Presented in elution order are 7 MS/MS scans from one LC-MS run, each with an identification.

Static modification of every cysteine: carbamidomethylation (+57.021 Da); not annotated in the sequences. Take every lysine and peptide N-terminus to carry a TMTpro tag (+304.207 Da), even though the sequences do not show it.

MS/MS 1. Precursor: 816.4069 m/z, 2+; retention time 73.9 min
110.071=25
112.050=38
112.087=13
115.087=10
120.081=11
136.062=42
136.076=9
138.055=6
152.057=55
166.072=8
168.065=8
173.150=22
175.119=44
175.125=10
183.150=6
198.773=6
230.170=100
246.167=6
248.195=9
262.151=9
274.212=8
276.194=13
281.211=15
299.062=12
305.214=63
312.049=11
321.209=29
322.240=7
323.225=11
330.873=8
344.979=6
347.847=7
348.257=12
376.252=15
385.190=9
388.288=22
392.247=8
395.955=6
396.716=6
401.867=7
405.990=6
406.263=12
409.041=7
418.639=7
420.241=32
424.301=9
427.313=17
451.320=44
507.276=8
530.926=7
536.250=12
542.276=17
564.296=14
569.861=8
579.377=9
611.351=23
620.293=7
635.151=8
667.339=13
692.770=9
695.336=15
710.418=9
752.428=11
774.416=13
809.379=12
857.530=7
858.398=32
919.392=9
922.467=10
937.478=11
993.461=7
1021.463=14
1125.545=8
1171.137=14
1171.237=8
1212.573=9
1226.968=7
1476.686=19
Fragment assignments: [(451.32, "y1 +K"), (611.35, "y2 +C"), (774.42, "y3 +Y"), (937.48, "y4 +Y"), (1125.55, "y6 +GM"), (1212.57, "y7 +S"), (420.24, "b1 +D"), (507.28, "b2 +S"), (564.30, "b3 +G"), (695.34, "b4 +M"), (858.40, "b5 +Y"), (1021.46, "b6 +Y"), (392.25, "a1"), (667.34, "a4"), (136.08, "immonium Y"), (305.21, "intact tag")]
Candidate: DSGMYYCK (prob. 99%)
Molecular formula: C59[13C]14H112N12[15N]4O21S2
Calculated mass: 1630.7980 Da
Mass error: +0.7 ppm
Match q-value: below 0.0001
Residues the ladder does not order: none

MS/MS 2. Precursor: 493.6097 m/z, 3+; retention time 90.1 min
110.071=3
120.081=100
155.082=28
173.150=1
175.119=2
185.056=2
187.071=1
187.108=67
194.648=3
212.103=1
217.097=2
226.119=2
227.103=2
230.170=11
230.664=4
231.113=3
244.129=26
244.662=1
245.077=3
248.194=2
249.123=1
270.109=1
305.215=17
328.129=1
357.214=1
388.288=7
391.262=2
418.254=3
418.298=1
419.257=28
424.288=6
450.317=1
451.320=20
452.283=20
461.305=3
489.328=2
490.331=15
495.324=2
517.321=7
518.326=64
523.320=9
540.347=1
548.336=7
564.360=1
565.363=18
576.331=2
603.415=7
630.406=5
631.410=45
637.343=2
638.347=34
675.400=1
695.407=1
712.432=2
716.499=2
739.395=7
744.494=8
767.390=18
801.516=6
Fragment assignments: [(451.32, "y1 +K"), (565.36, "y2 +N"), (712.43, "y3 +F"), (452.28, "b1 +F"), (523.32, "b2 +A"), (638.35, "b3 +D"), (767.39, "b4 +E"), (548.34, "y2-NH3"), (695.41, "y3-NH3"), (424.29, "a1"), (495.32, "a2"), (739.40, "a4"), (120.08, "immonium F"), (305.22, "intact tag")]
Candidate: FADEFNK (prob. 99%)
Molecular formula: C56[13C]14H105N11[15N]4O19
Calculated mass: 1477.8062 Da
Mass error: +0.7 ppm
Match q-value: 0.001
Residues the ladder does not order: none

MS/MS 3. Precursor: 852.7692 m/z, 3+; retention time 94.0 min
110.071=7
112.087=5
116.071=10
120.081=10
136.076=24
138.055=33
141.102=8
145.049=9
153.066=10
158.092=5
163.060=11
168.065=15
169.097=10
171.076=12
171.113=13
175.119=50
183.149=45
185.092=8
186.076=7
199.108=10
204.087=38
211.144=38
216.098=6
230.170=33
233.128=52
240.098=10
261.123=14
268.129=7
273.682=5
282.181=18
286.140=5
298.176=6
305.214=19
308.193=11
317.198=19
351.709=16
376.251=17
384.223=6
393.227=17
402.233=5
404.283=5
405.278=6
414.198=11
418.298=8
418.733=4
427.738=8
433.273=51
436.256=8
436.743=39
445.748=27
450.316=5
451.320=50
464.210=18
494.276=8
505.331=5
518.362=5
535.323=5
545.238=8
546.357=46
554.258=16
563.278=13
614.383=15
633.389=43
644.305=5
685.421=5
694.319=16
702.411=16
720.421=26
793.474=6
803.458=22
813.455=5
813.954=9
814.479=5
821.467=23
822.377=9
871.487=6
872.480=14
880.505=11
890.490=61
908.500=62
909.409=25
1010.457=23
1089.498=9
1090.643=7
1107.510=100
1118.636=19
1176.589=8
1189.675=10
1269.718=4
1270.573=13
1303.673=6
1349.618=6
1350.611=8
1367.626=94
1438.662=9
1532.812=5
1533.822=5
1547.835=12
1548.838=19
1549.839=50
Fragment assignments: [(175.12, "y1 +R"), (464.21, "y4 +SSD"), (563.28, "y5 +V"), (694.32, "y6 +M"), (822.38, "y7 +Q"), (909.41, "y8 +S"), (1010.46, "y9 +T"), (1107.51, "y10 +P"), (554.26, "y10^2+"), (1270.57, "y11 +Y"), (1367.63, "y12 +P"), (1438.66, "y13 +A"), (433.27, "b1 +Q"), (546.36, "b2 +L"), (633.39, "b3 +S"), (720.42, "b4 +S"), (821.47, "b5 +T"), (908.50, "b6 +S"), (1118.64, "b8 +PL"), (1189.68, "b9 +A"), (158.09, "y1-NH3"), (1089.50, "y10-H2O"), (1349.62, "y12-H2O"), (1350.61, "y12-NH3"), (702.41, "b4-H2O"), (803.46, "b5-H2O"), (890.49, "b6-H2O"), (405.28, "a1"), (518.36, "a2"), (793.47, "a5"), (880.51, "a6"), (1090.64, "a8"), (141.10, "int AP-CO"), (169.10, "int AP"), (171.11, "int PT-CO"), (183.15, "int PL-CO"), (185.09, "int SP"), (199.11, "int PT"), (211.14, "int PL"), (216.10, "int SQ"), (233.13, "int PY-CO"), (261.12, "int PY"), (268.13, "int TSP-H2O"), (282.18, "int PLA"), (286.14, "int TSP"), (298.18, "int SPL"), (414.20, "int PTSQ"), (545.24, "int PTSQM"), (644.31, "int PTSQMV"), (112.09, "immonium R-NH3"), (136.08, "immonium Y"), (305.21, "intact tag")]
Candidate: QLSSTSPLAPYPTSQMVSSDR (prob. 99%)
Molecular formula: C103[13C]7H179N27[15N]2O38S
Calculated mass: 2555.2862 Da
Mass error: -0.2 ppm
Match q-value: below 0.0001
Residues the ladder does not order: P7-L8, S18-D20

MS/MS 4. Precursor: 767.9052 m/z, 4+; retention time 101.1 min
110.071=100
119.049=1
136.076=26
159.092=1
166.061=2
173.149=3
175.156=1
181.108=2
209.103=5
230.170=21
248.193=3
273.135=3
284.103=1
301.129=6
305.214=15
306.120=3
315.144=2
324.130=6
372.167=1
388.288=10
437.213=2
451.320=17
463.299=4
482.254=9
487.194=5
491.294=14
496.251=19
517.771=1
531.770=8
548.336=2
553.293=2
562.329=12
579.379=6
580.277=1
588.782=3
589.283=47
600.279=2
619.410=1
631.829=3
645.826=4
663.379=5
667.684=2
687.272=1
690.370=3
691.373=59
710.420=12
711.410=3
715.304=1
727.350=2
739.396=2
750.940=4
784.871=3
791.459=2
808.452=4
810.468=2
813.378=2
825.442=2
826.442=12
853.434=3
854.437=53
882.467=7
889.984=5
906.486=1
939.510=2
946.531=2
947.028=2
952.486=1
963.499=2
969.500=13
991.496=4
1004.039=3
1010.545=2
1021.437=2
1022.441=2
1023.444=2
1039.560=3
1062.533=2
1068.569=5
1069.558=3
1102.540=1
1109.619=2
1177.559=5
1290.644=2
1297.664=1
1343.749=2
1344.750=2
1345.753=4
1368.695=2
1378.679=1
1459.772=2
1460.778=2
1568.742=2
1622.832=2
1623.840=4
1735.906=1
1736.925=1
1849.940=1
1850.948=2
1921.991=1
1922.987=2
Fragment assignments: [(451.32, "y1 +K"), (579.38, "y2 +Q"), (710.42, "y3 +M"), (825.44, "y4 +D"), (882.47, "y5 +G"), (969.50, "y6 +S"), (1068.57, "y7 +V"), (750.94, "y8^2+ +K"), (808.45, "y9^2+ +D"), (889.98, "y10^2+ +Y"), (946.53, "y11^2+ +I"), (1004.04, "y12^2+ +D"), (1039.56, "y13^2+ +A"), (491.29, "b1 +W"), (562.33, "b2 +A"), (691.37, "b3 +E"), (854.44, "b4 +Y"), (991.50, "b5 +H"), (496.25, "b5^2+"), (1062.53, "b6 +A"), (531.77, "b6^2+"), (1177.56, "b7 +D"), (589.28, "b7^2+"), (1290.64, "b8 +I"), (645.83, "b8^2+"), (727.35, "b9^2+ +Y"), (1568.74, "b10 +D"), (784.87, "b10^2+"), (667.68, "b11^3+ +K"), (580.28, "b7-H2O^2+"), (463.30, "a1"), (663.38, "a3"), (826.44, "a4"), (963.50, "a5"), (181.11, "int HA-CO"), (209.10, "int HA"), (273.14, "int YH-CO"), (301.13, "int YH"), (324.13, "int HAD"), (372.17, "int YHA"), (437.21, "int HADI"), (487.19, "int YHAD"), (548.34, "int DK"), (619.41, "int KVS"), (810.47, "int YDKV"), (110.07, "immonium H"), (136.08, "immonium Y"), (159.09, "immonium W"), (305.21, "intact tag"), (947.03, "y11^2+ isotope")]
Candidate: WAEYHADIYDKVSGDMQK (prob. 99%)
Molecular formula: C120[13C]21H213N27[15N]6O40S
Calculated mass: 3067.5895 Da
Mass error: +0.7 ppm
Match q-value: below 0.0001
Residues the ladder does not order: none

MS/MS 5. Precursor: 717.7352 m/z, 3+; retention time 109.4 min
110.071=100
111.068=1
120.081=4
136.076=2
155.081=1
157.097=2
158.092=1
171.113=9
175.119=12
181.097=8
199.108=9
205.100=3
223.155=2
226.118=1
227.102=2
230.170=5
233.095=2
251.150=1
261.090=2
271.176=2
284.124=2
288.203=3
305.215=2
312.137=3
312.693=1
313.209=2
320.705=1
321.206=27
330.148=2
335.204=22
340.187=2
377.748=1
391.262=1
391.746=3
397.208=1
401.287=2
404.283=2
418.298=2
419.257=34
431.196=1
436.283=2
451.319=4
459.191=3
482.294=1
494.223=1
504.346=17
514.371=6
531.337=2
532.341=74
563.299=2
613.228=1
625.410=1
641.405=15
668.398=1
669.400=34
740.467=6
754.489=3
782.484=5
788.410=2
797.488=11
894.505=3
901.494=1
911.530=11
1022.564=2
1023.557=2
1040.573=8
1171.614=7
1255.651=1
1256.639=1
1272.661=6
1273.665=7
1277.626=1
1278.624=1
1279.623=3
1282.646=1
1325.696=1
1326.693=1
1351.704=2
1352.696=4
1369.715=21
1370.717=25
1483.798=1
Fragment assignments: [(175.12, "y1 +R"), (288.20, "y2 +L"), (401.29, "y3 +I"), (514.37, "y4 +L"), (740.47, "y6 +PE"), (797.49, "y7 +G"), (911.53, "y8 +N"), (1040.57, "y9 +E"), (1171.61, "y10 +M"), (1272.66, "y11 +T"), (1369.72, "y12 +P"), (419.26, "b1 +N"), (532.34, "b2 +L"), (669.40, "b3 +H"), (335.20, "b3^2+"), (782.48, "b4 +I"), (391.75, "b4^2+"), (158.09, "y1-NH3"), (271.18, "y2-NH3"), (313.21, "y5-H2O^2+"), (894.51, "y8-NH3"), (1022.56, "y9-H2O"), (1351.70, "y12-H2O"), (1352.70, "y12-NH3"), (391.26, "a1"), (504.35, "a2"), (641.41, "a3"), (754.49, "a4"), (155.08, "int GP"), (171.11, "int PT-CO"), (181.10, "int PT-H2O"), (199.11, "int PT"), (205.10, "int TM-CO"), (223.16, "int LH-CO"), (227.10, "int PE"), (233.10, "int TM"), (251.15, "int LH"), (261.09, "int ME"), (284.12, "int GPE"), (312.14, "int PTM-H2O"), (330.15, "int PTM"), (340.19, "int PEL"), (397.21, "int GPEL"), (459.19, "int PTME"), (110.07, "immonium H"), (305.22, "intact tag"), (1273.67, "y11 isotope"), (1370.72, "y12 isotope")]
Candidate: NLHIPTMENGPELILR (prob. 99%)
Molecular formula: C89[13C]7H160N24[15N]2O27S
Calculated mass: 2150.1842 Da
Mass error: -0.2 ppm
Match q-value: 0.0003
Residues the ladder does not order: P11-E12

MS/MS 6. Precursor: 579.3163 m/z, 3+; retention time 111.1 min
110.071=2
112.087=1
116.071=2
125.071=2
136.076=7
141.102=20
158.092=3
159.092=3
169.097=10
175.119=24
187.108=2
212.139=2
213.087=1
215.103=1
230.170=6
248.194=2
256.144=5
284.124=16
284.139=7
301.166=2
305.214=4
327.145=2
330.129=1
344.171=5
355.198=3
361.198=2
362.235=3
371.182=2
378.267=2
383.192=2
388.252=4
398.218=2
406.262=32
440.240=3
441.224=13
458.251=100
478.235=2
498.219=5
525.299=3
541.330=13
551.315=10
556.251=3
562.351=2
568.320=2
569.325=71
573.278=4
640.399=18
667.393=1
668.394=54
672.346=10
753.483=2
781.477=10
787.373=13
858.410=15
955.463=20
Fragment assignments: [(175.12, "y1 +R"), (361.20, "y2 +W"), (458.25, "y3 +P"), (573.28, "y4 +D"), (672.35, "y5 +V"), (787.37, "y6 +D"), (858.41, "y7 +A"), (955.46, "y8 +P"), (478.24, "y8^2+"), (406.26, "b1 +T"), (569.33, "b2 +Y"), (668.39, "b3 +V"), (781.48, "b4 +L"), (158.09, "y1-NH3"), (344.17, "y2-NH3"), (440.24, "y3-H2O"), (441.22, "y3-NH3"), (556.25, "y4-NH3"), (551.32, "b2-H2O"), (378.27, "a1"), (541.33, "a2"), (640.40, "a3"), (753.48, "a4"), (141.10, "int PA-CO"), (169.10, "int PA"), (187.11, "int DV-CO"), (213.09, "int DP"), (215.10, "int DV"), (256.14, "int PW-CO"), (284.12, "int PAD"), (284.14, "int PW"), (330.13, "int DVD"), (383.19, "int PADV"), (498.22, "int PADVD"), (112.09, "immonium R-NH3"), (136.08, "immonium Y"), (159.09, "immonium W"), (305.21, "intact tag")]
Candidate: TYVLPADVDPWR (prob. 99%)
Molecular formula: C75[13C]7H123N17[15N]2O22
Calculated mass: 1734.9266 Da
Mass error: +0.3 ppm
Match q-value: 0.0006
Residues the ladder does not order: none

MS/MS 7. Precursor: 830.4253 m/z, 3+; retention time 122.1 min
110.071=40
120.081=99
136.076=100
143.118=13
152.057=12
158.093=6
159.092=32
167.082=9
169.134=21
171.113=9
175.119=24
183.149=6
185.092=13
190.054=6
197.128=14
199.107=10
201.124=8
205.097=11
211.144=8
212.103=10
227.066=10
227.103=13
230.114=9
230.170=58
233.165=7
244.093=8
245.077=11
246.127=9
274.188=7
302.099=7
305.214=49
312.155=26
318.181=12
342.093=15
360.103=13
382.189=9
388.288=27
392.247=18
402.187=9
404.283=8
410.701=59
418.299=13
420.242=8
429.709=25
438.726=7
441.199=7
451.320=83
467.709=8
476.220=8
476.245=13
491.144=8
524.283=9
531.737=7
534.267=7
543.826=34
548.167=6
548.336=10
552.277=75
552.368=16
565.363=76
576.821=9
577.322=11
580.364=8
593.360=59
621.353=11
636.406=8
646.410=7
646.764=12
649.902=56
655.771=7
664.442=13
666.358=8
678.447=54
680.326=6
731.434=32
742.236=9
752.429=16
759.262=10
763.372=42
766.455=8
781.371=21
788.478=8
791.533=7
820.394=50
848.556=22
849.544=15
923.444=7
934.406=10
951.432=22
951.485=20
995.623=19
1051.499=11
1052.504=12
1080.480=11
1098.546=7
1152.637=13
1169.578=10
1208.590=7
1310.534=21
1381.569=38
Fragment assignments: [(451.32, "y1 +K"), (565.36, "y2 +N"), (678.45, "y3 +L"), (791.53, "y4 +I"), (848.56, "y5 +G"), (995.62, "y6 +F"), (392.25, "b1 +S"), (552.28, "b2 +C"), (763.37, "b4 +PN"), (820.39, "b5 +G"), (951.43, "b6 +M"), (1080.48, "b7 +E"), (1310.53, "b9 +DD"), (1381.57, "b10 +A"), (548.34, "y2-NH3"), (534.27, "b2-H2O"), (934.41, "b6-NH3"), (524.28, "a2"), (923.44, "a6"), (302.10, "int DDA"), (318.18, "int IFG"), (342.09, "int EDD-H2O"), (360.10, "int EDD"), (491.14, "int MEDD"), (120.08, "immonium F"), (305.21, "intact tag")]
Candidate: SCPNGMEDDAIFGILNK (prob. 99%)
Molecular formula: C95[13C]14H175N23[15N]4O34S2
Calculated mass: 2488.2587 Da
Mass error: -1.9 ppm
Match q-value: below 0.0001
Residues the ladder does not order: P3-N4

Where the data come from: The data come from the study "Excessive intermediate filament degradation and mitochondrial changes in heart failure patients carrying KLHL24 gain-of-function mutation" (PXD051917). The origin of the sample is Homo sapiens. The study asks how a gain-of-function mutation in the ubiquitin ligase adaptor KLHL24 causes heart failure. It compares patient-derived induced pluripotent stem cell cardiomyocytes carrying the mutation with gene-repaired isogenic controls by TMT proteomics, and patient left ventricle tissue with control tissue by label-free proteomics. Protease for the digest: trypsin. Spectra were acquired by HCD fragmentation; the instrument was Orbitrap Exploris 480.